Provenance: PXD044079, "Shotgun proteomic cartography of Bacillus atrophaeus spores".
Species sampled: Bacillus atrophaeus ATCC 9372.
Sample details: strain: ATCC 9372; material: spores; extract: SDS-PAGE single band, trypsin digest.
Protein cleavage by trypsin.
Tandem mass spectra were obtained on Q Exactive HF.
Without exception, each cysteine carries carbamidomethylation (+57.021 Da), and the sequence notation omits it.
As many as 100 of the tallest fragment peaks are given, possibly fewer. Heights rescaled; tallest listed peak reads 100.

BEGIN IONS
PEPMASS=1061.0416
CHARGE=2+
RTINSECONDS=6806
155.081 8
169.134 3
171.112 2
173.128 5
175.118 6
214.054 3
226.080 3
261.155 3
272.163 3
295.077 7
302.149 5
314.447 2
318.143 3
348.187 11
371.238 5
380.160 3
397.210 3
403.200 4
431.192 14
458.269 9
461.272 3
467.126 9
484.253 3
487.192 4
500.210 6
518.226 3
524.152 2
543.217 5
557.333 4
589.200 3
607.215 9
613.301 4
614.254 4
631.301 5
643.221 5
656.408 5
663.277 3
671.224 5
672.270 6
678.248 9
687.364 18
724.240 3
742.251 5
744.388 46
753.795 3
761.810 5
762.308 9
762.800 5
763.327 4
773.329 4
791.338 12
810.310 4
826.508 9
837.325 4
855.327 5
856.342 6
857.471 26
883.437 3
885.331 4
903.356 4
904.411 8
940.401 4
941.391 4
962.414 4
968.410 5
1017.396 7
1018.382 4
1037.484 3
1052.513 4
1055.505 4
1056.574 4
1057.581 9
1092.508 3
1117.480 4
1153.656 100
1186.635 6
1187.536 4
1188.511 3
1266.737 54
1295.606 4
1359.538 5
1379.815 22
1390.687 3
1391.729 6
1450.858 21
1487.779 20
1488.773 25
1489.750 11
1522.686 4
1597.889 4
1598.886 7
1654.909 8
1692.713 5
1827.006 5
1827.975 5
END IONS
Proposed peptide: M[+15.9949]M[+15.9949]GDGFAILPTEGIVVSPVR, high
Calculated mass: 2120.0646 Da; Error: +1.9 ppm; Intensity explained: 42%; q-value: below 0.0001; Protein's organism: Bacillus atrophaeus; Stretches of unproven order: G3-D4, P10-E12, G13-I14, P18-V19
Assigned peaks:
175.118 y1 +R
371.238 y3 +PV
458.269 y4 +S
557.333 y5 +V
656.408 y6 +V
826.508 y8 +GI
1153.656 y11 +PTE
1266.737 y12 +L
1379.815 y13 +I
1450.858 y14 +A
1827.006 y18
295.077 b2 +M[+15.9949]M[+15.9949]
467.126 b4 +GD
524.152 b5 +G
671.224 b6 +F
742.251 b7 +A
855.327 b8 +I
968.410 b9 +L
607.215 b6-CH4SO
678.248 b7-CH4SO
724.240 b7-H2O
791.338 b8-CH4SO
837.325 b8-H2O
643.221 a6
1052.513 prec-NH3²⁺
Looks chimeric with: GIPGGQM[+15.9949]ANTEDVENYPGFESILGPELSNK (3+), giving b2 171.112, y2 261.155, y3 348.187, y4 461.272, y6 687.364, y7 744.388, y8 857.471, y10 1057.581, b16 1692.713